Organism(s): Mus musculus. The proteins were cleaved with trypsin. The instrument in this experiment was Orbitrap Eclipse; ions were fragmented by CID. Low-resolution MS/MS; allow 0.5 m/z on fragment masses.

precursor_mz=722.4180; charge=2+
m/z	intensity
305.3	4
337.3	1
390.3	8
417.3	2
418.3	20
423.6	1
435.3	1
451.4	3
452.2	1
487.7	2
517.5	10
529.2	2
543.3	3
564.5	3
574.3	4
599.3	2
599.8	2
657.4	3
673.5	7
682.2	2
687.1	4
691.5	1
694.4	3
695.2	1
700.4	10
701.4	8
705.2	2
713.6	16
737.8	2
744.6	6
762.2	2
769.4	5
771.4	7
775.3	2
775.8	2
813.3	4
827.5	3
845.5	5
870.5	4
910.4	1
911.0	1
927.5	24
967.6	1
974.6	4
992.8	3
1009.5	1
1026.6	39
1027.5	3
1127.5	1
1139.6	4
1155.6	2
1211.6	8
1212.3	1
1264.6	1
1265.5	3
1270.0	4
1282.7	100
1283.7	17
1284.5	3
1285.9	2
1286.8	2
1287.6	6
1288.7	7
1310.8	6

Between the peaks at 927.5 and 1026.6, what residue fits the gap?
The gap equals 99.1 and corresponds to valine (V), which has a residue mass of 99.1.

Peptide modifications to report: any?
Yes. What should be reported: a TMTpro tag on the N-terminus.

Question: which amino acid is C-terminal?
Arginine, R.

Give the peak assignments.
700.4 = y5 | 771.4 = y6 +A | 870.5 = y7 +V | 927.5 = y8 +G | 1026.6 = y9 +V | 418.3 = b1 +[TMTpro]-I | 517.5 = b2 +V | 574.3 = b3 +G | 673.5 = b4 +V | 744.6 = b5 +A | 845.5 = b6 +T | 992.8 = b7 +F | 1155.6 = b8 +Y | 974.6 = b7-H2O | 390.3 = a1 | 713.6 = parent-H2O++ | 1027.5 = y9 iso1

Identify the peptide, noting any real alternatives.
[TMTpro]-IVGVATFYNR (prob. 99%)

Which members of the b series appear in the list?
b1, b2, b3, b4, b5, b6, b7 and b8.

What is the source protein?
Rod cGMP-specific 3',5'-cyclic phosphodiesterase subunit alpha (Pde6a, P27664), residues 397 to 406 (shared; other genes: 2).

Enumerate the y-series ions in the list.
y5, y6, y7, y8 and y9.